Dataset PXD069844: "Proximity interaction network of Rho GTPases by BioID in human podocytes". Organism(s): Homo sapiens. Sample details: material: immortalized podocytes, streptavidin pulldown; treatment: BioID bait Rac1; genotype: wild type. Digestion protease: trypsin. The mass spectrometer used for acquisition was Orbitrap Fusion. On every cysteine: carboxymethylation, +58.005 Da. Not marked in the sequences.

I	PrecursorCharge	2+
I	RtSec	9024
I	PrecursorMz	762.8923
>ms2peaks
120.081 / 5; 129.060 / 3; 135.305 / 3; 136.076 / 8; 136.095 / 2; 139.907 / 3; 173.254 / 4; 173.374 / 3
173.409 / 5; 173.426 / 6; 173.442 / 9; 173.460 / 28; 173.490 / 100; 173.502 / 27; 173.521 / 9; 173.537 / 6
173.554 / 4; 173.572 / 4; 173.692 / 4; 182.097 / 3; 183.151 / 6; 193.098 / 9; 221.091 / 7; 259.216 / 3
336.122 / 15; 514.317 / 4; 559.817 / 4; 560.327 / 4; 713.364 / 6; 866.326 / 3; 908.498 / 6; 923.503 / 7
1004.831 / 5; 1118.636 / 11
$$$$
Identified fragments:
y7+ 908.498
y9+ 1118.636
y9++ 559.817
b2+ 221.091
b3+ 336.122
a2+ 193.098
immonium F 120.081
immonium Y 136.076
Peptide call: GYDAPLCNLLLFK (prob. 0.90)
Matched intensity: 20% | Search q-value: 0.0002 | Protein's organism: Homo sapiens